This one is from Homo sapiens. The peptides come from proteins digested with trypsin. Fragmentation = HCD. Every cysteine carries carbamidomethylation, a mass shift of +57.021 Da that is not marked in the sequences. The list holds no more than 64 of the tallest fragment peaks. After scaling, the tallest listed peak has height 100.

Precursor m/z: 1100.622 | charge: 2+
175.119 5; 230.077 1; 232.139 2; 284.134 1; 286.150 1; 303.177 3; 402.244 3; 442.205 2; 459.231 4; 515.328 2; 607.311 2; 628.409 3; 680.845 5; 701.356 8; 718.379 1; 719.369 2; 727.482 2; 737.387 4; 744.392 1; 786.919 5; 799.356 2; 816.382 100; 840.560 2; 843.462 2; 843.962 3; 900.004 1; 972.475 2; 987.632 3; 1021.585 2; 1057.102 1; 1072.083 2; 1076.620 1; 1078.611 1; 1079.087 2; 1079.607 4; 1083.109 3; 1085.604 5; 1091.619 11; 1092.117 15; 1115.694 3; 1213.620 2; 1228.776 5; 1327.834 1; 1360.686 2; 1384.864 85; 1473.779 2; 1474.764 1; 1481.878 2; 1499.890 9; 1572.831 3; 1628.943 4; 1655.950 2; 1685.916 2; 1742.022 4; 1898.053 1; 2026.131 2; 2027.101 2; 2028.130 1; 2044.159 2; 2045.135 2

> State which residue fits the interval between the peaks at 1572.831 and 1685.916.
A gap of 113.085 fits leucine or isoleucine (L/I), residue mass 113.084.

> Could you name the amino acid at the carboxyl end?
Arginine (R).

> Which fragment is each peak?
y1+ (175.119) | y2+ (232.139) | y3+ (303.177) | y4+ (402.244) | y5+ (515.328) | y6+ (628.409) | y7+ (727.482) | y8+ (840.560) | y9+ (987.632) | y10+ (1115.694) | y11+ (1228.776) | y12+ (1327.834) | y13+ (1384.864) | y14+ (1499.890) | y15+ (1628.943) | y16+ (1742.022) | y19++ (1021.585) | y20++ (1057.102) | b5+ (459.231) | b7+ (701.356) | b8+ (816.382) | b10+ (972.475) | b12+ (1213.620) | b12++ (607.311) | b13+ (1360.686) | b13++ (680.845) | b14+ (1473.779) | b14++ (737.387) | b15+ (1572.831) | b15++ (786.919) | b16+ (1685.916) | b16++ (843.462) | b17++ (900.004) | b18+ (1898.053) | b20+ (2026.131) | y3-NH3+ (286.150) | y14-H2O+ (1481.878) | b5-NH3+ (442.205) | b8-NH3+ (799.356) | precursor-H2O++ (1091.619) | precursor-NH3++ (1092.117) | b16++ 13C (843.962)

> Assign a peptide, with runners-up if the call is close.
SAGSRIEDGVLQFLVLLVAGR 0.99